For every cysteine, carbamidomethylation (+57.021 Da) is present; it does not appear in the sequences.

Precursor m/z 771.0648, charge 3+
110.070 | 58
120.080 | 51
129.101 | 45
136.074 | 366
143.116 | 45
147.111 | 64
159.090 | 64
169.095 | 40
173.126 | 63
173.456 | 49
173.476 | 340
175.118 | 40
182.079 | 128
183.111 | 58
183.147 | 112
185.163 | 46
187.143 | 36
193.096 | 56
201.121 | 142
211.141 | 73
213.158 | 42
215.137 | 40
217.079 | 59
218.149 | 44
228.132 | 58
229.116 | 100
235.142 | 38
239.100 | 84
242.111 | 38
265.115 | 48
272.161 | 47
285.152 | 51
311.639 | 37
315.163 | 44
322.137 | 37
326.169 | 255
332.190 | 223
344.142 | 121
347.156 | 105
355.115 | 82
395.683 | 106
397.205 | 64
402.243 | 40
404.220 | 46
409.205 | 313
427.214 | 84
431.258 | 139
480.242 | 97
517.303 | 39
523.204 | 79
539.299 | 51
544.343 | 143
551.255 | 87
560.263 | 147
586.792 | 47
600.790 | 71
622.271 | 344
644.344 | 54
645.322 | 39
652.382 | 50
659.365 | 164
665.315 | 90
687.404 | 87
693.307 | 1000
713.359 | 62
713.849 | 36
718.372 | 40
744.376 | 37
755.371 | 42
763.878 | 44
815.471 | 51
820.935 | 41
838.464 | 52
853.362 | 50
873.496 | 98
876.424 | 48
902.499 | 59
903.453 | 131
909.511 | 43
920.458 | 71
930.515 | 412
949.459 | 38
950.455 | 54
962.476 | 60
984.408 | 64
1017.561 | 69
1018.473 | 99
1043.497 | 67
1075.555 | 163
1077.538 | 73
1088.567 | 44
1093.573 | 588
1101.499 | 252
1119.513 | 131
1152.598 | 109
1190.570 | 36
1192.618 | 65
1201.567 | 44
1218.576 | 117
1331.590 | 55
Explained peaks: 147.111 -> y1 +K; 218.149 -> y2 +A; 332.190 -> y3 +N; 431.258 -> y4 +V; 544.343 -> y5 +L; 659.365 -> y6 +D; 873.496 -> y8 +TL; 930.515 -> y9 +G; 1093.573 -> y10 +Y; 355.115 -> b3 +HGC; 523.204 -> b5 +PA; 622.271 -> b6 +V; 311.639 -> b6^2; 693.307 -> b7 +A; 347.156 -> b7^2; 395.683 -> b8^2 +P; 903.453 -> b9 +I; 1018.473 -> b10 +D; 1119.513 -> b11 +T; 560.263 -> b11^2; 1218.576 -> b12 +V; 129.101 -> y1-18; 201.121 -> y2-17; 315.163 -> y3-17; 1101.499 -> b11-18; 551.255 -> b11-18^2; 600.790 -> b12-18^2; 665.315 -> a7; 169.095 -> PA internal; 183.147 -> PI-28 internal; 185.163 -> LV-28 internal; 187.143 -> TL-28 internal; 211.141 -> PI internal; 213.158 -> LV internal; 215.137 -> TL internal; 217.079 -> DT internal; 285.152 -> VNA internal; 322.137 -> YGT internal; 326.169 -> PID internal; 397.205 -> APID internal; 427.214 -> PIDT internal; 110.070 -> imm(H); 136.074 -> imm(Y)
Top hit: HGCPAVAPIDTVYGTLDLVNAK - 99%
Elemental formula: C102H163N27O32S; Theoretical neutral mass: 2310.1678 Da; Share of listed intensity explained: 62%; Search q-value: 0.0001; Residues the ladder does not order: H1-C3, P4-A5, T15-L16
Looks chimeric with: VEDMAELTCLNEASVLHNLR [z=3] - 175.118 -> y1; 229.116 -> b2; 344.142 -> b3; 402.243 -> y3; 539.299 -> y4; 652.382 -> y5; 1152.598 -> y10

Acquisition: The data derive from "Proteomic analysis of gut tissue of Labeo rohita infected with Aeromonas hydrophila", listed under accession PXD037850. Derived from Labeo rohita. Experimental condition: material: intestine tissue; treatment: vehicle (PBS injection); time: 48 hours post infection. The protease here was trypsin. Precursors were fragmented using HCD; instrument: Orbitrap Fusion.